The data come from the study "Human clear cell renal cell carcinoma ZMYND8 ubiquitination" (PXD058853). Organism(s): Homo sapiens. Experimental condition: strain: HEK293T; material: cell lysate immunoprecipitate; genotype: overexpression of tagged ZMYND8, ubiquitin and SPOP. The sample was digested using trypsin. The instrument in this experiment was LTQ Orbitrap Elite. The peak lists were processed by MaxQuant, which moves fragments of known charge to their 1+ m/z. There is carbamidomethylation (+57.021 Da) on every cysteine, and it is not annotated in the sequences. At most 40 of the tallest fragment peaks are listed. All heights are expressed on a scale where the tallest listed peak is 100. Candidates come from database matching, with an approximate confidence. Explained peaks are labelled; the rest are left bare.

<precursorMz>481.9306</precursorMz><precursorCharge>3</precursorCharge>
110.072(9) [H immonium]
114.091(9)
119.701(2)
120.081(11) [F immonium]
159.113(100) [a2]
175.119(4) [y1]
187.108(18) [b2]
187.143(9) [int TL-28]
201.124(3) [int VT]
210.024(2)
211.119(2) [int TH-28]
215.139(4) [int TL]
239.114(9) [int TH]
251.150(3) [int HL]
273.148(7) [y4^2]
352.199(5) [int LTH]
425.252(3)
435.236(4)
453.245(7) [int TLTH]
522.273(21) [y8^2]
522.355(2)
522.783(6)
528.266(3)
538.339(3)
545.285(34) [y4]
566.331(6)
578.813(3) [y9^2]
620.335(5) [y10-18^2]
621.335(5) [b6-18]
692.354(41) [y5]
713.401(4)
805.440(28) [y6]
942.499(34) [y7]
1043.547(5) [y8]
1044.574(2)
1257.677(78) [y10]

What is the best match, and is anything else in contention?
SVTLTHLFPLCR
Probability correct: 99%

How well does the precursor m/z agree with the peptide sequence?
Taking 481.9307 as the calculated m/z, the error equals -0.3 ppm.

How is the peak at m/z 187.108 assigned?
m/z 187.108 is labelled b2, which refers to the first 2 residues (SV), charge 1+.